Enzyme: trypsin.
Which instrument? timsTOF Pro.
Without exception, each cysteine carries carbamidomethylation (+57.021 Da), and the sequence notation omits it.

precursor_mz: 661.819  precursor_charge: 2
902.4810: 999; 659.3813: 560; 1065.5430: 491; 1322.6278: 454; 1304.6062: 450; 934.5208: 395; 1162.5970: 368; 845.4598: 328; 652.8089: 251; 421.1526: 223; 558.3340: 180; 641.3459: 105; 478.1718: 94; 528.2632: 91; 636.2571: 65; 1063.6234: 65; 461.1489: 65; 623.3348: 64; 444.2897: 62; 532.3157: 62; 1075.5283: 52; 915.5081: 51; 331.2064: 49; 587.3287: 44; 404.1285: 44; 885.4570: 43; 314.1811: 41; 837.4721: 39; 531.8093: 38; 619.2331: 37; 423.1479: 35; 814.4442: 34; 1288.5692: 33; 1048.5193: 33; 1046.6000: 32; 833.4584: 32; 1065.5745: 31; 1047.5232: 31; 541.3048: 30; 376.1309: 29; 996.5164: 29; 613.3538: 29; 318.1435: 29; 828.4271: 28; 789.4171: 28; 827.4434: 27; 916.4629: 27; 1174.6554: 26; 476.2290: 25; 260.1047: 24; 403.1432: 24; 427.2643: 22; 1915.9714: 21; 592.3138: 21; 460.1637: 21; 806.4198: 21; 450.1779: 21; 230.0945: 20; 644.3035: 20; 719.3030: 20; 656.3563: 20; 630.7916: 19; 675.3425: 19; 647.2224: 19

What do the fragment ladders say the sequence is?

Precursor at m/z 661.819 and 2+, hence neutral mass 1321.623 Da.

The y series is read from the C-terminus and starts from water plus a proton (19.018):
y 331.2064: +312.1886 = possibly R + R
y 444.2897: +113.0833 = L/I
y 558.3340: +114.0443 = N
y 659.3813: +101.0473 = T
y 845.4598: +186.0785 = W
y 902.4810: +57.0212 = G
y 1065.5430: +163.0620 = Y
y 1162.5970: +97.0540 = P
Interval from the last y ion to the full peptide (MH+): 160.03 = C(+57.02)

Stepping through the b ions from the N-terminus, beginning from a proton (1.007):
b 421.1526: +420.1453 = a gap (residues unknown)
b 478.1718: +57.0192 = G

That gives CPYGWTNL[312.1886 Da]; these steps do not settle the rest. L is written for L/I.

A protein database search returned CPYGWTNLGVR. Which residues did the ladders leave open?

Gap 312.1886 -> GVR (312.191)
Calculated mass 1321.624 Da; observed 1321.623 Da.

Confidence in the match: near certain
Marked peaks:
- y(8), 902.4810
- y(6), 659.3813
- y(9), 1065.5430
- parent, 1322.6278
- y(10), 1162.5970
- y(7), 845.4598
- parent-H2O++, 652.8089
- b(3), 421.1526
- y(5), 558.3340
- b(4), 478.1718
- y(4), 444.2897
- y(3), 331.2064
- y(8)-NH3, 885.4570
- y(3)-NH3, 314.1811
- y(9)-NH3, 1048.5193
- y(5)-NH3, 541.3048
- internal-PYG, 318.1435
- y(7)-NH3, 828.4271
- y(7)-H2O, 827.4434
- b(3)-H2O, 403.1432
- y(4)-NH3, 427.2643
- b(4)-H2O, 460.1637
- a(4), 450.1779
- a(2), 230.0945